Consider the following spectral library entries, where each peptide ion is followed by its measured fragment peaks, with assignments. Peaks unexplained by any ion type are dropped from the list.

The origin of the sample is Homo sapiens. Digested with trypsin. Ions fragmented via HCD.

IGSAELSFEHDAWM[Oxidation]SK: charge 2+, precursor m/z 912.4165
201.087 13 internal AE
234.145 36 y2
258.145 17 b3
288.119 13 internal SAE
311.171 18 b4-H2O
317.183 16 y3-CH4SO
345.141 37 internal GSAE
381.180 32 y3
430.229 18 a5
440.215 28 b5-H2O
458.225 44 b5
567.260 20 y4
574.299 15 y5-CH4SO
638.296 31 y5
683.811 14 y11++
689.326 13 y6-CH4SO
753.326 24 y6
783.850 17 y13++
826.389 16 y7-CH4SO
827.366 29 y14++
855.874 31 y15++
880.419 100 p-CH4SO++
890.384 39 y7
903.416 28 p-H2O++
955.422 15 y8-CH4SO
1019.426 31 y8
1102.496 20 y9-CH4SO
1166.493 34 y9
1186.540 20 b11
1189.528 41 y10-CH4SO
1253.526 80 y10
1257.573 20 b12
1302.607 19 y11-CH4SO
1366.609 30 y11
1443.656 13 b13
Posterior probability: 0.99

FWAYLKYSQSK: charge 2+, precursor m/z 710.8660
120.081 7 imm(F)
129.102 7 y1-H2O
147.114 9 y1
234.145 9 y2
306.160 46 a2
334.155 58 b2
405.194 48 b3
449.236 11 y4
544.293 50 y9++
568.260 8 b4
612.301 28 y5
637.334 26 y10++
701.861 28 p-H2O++
740.393 39 y6
853.478 30 y7
1016.545 41 y8
1087.584 100 y9
Posterior probability: 0.99

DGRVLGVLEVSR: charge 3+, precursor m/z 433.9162
158.092 9 y1-NH3
175.118 30 y1
215.138 20 internal LE-CO
243.133 17 internal LE
245.123 15 y2-NH3
262.150 28 y2
302.175 3 y5++
312.128 3 b3-NH3
329.155 10 b3
343.207 7 y3-H2O
344.188 4 y3-NH3
361.218 85 y3
400.228 3 a4
428.222 6 b4
472.249 23 y4-H2O
490.260 100 y4
513.312 4 a5
541.307 8 b5
570.334 5 a6
581.304 3 b6-NH3
598.328 63 b6
603.343 47 y5
669.401 40 a7
697.396 59 b7
759.432 3 y7
782.485 3 a8
810.479 6 b8
Posterior probability: 0.99

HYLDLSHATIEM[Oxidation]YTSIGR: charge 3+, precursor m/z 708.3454
110.072 100 imm(H)
232.141 10 y2
273.135 48 a2
301.130 66 b2
396.204 12 b3-H2O
424.706 20 b7-H2O++
432.256 17 y4
433.711 55 b7++
469.230 40 b8++
510.748 47 b9-H2O++
519.754 46 b9++
529.241 16 b4
533.304 25 y5
567.290 11 b10-H2O++
576.296 10 b10++
640.817 18 b11++
687.014 22 p-CH4SO+++
696.365 30 y6
697.844 9 y12++
702.341 18 p-H2O+++
711.345 19 b6-H2O
729.357 29 b6
779.407 25 y7-CH4SO
843.402 19 y7
879.955 14 y16-CH4SO++
902.942 8 y16-H2O++
908.447 38 y8-CH4SO
911.953 22 y16++
961.489 12 y17-CH4SO++
972.445 38 y8
993.491 17 y17++
1021.529 20 y9-CH4SO
1085.529 17 y9
1122.579 30 y10-CH4SO
1186.576 26 y10
1193.615 16 y11-CH4SO
1257.610 17 y11
Posterior probability: 0.99

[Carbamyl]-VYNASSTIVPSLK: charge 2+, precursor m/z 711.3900
115.087 45 a1
129.102 25 y1-H2O
136.076 82 imm(Y)
143.082 27 b1
147.113 5 y1
169.134 8 internal VP-CO
185.093 5 internal PS
186.088 5 internal NA
197.129 6 internal VP
201.124 5 internal SL
215.139 7 internal TI
278.113 31 internal YN
306.145 6 b2
349.150 6 internal YNA
420.187 8 b3
426.273 8 y4-H2O
444.282 100 y4
491.224 22 b4
543.349 14 y5
702.866 9 p-NH3++
931.538 7 y9
Posterior probability: 0.90